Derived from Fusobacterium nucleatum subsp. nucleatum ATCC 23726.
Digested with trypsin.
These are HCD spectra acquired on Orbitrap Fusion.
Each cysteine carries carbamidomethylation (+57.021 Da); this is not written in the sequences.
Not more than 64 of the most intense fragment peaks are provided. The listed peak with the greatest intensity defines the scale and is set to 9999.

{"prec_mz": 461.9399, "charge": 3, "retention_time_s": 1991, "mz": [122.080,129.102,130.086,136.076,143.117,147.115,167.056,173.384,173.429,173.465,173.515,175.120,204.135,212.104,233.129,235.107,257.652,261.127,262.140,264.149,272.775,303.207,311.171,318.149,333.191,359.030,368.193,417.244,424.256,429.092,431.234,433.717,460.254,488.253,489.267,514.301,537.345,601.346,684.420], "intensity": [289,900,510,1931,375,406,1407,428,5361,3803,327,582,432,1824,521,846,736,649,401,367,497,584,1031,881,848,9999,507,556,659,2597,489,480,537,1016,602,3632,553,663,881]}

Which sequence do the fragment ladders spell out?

The neutral mass calculated from the precursor m/z 461.9399 and charge 3+ is 1382.798 Da.

Reading from the C-terminal end, the y series starts at water plus a proton (19.018):
y1 147.115: +128.097 = K
y2 204.135: +57.020 = G
y3 303.207: +99.072 = V
y4 417.244: +114.037 = N
y5 514.301: +97.057 = P
From the final y ion to the full peptide (MH+): 869.50 = unidentified residues

b fragments, read from the N-terminus, starting with one proton (1.007):
b2 261.127: +260.120 = maybe L/I + M(+15.99), or P + Y; order not shown
b3 318.149: +57.022 = G
b4 431.234: +113.085 = L/I
b5 488.253: +57.019 = G
b6 601.346: +113.093 = L/I

From b 601.346, y 514.301 and the neutral mass: 269.17 = maybe L/I + R; order not shown

Partial sequence: <gap 260.120>GLGL<gap 269.17>PNVGK. L is written for L/I.

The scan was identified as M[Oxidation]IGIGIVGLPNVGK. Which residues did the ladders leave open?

The gap of 260.120 is M[Oxidation]I, calculated 260.119.
The gap of 269.17 is VGL, calculated 269.174.
Whole peptide: calculated 1382.796 Da, measured 1382.798.

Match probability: 0.99
Peak labels:
129.102	y1-18
130.086	y1-17
147.115	y1
204.135	y2
233.129	a2
257.652	y5^2
261.127	b2
303.207	y3
311.171	PNV internal
318.149	b3
368.193	PNVG internal
417.244	y4
424.256	b5-64
431.234	b4
488.253	b5
514.301	y5
537.345	b6-64
601.346	b6